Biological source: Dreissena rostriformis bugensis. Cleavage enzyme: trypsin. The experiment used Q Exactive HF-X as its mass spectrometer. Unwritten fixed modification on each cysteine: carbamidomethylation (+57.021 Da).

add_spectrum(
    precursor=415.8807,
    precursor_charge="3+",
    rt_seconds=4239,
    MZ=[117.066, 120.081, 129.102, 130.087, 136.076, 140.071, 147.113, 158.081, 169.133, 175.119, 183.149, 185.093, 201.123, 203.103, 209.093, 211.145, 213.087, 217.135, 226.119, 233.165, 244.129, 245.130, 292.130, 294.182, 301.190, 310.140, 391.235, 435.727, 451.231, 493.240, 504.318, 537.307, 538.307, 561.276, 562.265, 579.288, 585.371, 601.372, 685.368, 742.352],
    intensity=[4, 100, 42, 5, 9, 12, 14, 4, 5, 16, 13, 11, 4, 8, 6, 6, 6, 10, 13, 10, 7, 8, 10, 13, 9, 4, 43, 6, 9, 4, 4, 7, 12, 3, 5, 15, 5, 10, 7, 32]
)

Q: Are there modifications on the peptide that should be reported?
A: No, nothing to report.

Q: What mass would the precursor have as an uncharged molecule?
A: Neutral mass = 3 × (m/z − 1.00728) = 1244.620 Da.

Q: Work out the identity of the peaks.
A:
* 175.119 = y1
* 451.231 = y3
* 226.119 = y3^2
* 579.288 = y4
* 742.352 = y5
* 435.727 = y6^2
* 493.240 = y7^2
* 561.276 = y4-18
* 562.265 = y4-17
* 244.129 = b4-17^2
* 233.165 = a2
* 292.130 = internal YQ
* 120.081 = imm F
* 136.076 = imm Y

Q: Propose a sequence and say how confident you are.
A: FLDKYQFER, 99%

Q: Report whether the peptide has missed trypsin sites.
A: 1, C-terminal to K4.